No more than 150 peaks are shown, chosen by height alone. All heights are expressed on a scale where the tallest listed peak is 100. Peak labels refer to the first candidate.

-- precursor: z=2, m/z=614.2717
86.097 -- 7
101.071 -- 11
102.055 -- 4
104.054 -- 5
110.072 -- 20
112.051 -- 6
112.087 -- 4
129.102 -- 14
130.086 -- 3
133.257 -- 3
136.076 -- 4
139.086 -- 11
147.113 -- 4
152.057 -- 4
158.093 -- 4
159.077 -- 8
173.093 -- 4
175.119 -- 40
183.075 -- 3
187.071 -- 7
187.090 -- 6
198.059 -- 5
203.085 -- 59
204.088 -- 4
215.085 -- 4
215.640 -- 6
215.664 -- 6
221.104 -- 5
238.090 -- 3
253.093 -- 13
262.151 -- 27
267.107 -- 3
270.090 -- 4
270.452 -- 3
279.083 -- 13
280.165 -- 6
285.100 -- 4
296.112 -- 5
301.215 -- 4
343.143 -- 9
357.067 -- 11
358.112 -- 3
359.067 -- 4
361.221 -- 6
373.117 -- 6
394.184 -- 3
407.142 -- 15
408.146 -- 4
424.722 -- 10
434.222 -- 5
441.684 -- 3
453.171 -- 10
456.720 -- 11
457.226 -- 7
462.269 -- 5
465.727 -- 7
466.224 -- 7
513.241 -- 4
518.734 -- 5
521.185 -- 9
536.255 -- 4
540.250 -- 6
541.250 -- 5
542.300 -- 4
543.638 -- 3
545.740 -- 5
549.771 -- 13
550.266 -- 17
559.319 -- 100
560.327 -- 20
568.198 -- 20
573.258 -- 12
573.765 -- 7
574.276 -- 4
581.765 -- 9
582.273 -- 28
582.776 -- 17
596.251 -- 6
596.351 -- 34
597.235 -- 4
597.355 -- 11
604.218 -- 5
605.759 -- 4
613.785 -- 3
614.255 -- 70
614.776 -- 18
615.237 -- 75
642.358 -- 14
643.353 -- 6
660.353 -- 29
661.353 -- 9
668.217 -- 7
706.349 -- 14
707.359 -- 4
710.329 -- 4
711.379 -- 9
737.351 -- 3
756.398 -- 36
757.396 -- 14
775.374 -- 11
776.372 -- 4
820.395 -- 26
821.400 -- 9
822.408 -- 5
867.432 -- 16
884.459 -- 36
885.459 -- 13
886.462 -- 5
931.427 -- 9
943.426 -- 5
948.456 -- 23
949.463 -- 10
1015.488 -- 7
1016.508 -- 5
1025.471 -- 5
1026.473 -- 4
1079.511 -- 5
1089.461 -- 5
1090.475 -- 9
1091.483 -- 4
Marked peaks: 175.12 = y1 +R | 660.35 = y5 | 775.37 = y6 +D | 456.72 = y7(2+) +H | 187.07 = b2 +DA | 453.17 = b4 +EH | 568.20 = b5 +D | 158.09 = y1-NH3 | 596.35 = y5-CH4SO | 711.38 = y6-CH4SO | 424.72 = y7-CH4SO(2+) | 159.08 = a2 | 582.27 = prec-CH4SO(2+) | 605.76 = prec-NH3(2+) | 86.10 = immonium L/I | 101.07 = immonium Q | 102.06 = immonium E | 104.05 = immonium M | 110.07 = immonium H | 112.09 = immonium R-NH3 | 457.23 = y7(2+) iso1 | 582.78 = prec-CH4SO(2+) iso1 | 597.36 = y5-CH4SO iso1 | 661.35 = y5 iso1 | 776.37 = y6 iso1
Putative IDs:
1. DAEHDPM(+15.99)LQR (95%)
Mods: oxidation on M7 | Mass error: -5.0 ppm | Bond coverage: 5 of 9 | Protein match: Phosphoribosylformylglycinamidine synthase (purL, D8DXZ9) | Residues: 88-97 | Species: Segatella baroniae
Apparently also in the isolation window: M(+15.99)MQNM(+15.99)PTVSR (2+, m/z 613.77): 262.15 = y2 | 279.08 = b2 | 361.22 = y3 | 407.14 = b3 | 462.27 = y4 | 521.19 = b4 | 559.32 = y5 | 668.22 = b5 | 706.35 = y6 | 820.40 = y7 | 948.46 = y8

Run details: Biological source: Segatella baroniae B14. Sample details: strain: B14; material: cells; medium: M2-B. Enzyme: trypsin. Data were collected with HCD fragmentation on Q Exactive HF.